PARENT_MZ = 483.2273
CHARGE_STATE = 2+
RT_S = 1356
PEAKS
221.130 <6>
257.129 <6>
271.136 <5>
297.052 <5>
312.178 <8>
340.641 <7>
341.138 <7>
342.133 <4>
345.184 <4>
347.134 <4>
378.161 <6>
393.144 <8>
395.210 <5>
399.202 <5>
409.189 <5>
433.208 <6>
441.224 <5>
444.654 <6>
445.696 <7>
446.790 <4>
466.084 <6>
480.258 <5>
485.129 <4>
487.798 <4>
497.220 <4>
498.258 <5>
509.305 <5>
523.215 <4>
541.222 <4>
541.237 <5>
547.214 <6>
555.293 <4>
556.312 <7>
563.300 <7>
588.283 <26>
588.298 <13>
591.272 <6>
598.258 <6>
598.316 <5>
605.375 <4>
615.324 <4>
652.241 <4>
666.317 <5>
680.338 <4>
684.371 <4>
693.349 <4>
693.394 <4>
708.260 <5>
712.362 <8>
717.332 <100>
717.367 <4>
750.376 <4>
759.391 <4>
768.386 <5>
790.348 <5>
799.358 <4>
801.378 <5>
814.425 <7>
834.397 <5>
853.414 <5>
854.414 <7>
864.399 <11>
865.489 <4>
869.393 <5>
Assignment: TFEFEHR [firm, 99%]
Precursor error: -0.2 ppm; Bond coverage: 5 of 6; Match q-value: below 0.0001; Source protein: histidine kinase (CCNA_03143, A0A0H3CBI6); Location: 205-211; Measured neutral mass: 964.440 Da; Order not fixed by the main ion series: H6-R7
Identified fragments: a2 = 221.130, y2 = 312.178, b3 = 378.161, y3 = 441.224, y4 = 588.283, y5 = 717.332, y6 = 864.399

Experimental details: Sample organism: Caulobacter vibrioides NA1000. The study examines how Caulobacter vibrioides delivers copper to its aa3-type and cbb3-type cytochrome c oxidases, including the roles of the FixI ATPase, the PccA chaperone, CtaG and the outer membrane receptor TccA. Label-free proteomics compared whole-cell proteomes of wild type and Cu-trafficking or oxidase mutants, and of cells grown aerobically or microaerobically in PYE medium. Sample details: strain: NA1000; material: whole cells. The proteins were cleaved with trypsin. Run on timsTOF Pro.